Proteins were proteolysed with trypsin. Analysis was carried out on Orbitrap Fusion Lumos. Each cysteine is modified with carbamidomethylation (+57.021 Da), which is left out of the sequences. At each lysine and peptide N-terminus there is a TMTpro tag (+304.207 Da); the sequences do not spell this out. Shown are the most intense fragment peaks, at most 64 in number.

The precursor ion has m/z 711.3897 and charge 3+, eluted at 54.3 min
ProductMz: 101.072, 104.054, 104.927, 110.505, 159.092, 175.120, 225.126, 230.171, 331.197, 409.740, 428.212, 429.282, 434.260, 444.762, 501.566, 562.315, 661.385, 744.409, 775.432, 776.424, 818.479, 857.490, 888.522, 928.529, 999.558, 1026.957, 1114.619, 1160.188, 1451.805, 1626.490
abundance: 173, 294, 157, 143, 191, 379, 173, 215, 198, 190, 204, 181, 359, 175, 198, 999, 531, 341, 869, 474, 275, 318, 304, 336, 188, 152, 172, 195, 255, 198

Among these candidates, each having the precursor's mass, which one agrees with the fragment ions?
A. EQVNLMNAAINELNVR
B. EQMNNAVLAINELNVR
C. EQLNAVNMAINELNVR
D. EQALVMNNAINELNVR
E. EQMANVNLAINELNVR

A, that is, EQVNLMNAAINELNVR. In terms of matched b and y ions, the counts are 10 for A, 6 for B, 6 for C, 6 for D and 6 for E.

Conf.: 99%
Peak labels: imm Q at 101.072 | imm M at 104.054 | y_1+ at 175.120 | b_1+ at 434.260 | b_2+ at 562.315 | b_3+ at 661.385 | y_6+ at 744.409 | b_4+ at 775.432 | y_7+ at 857.490 | b_5+ at 888.522 | y_8+ at 928.529 | y_9+ at 999.558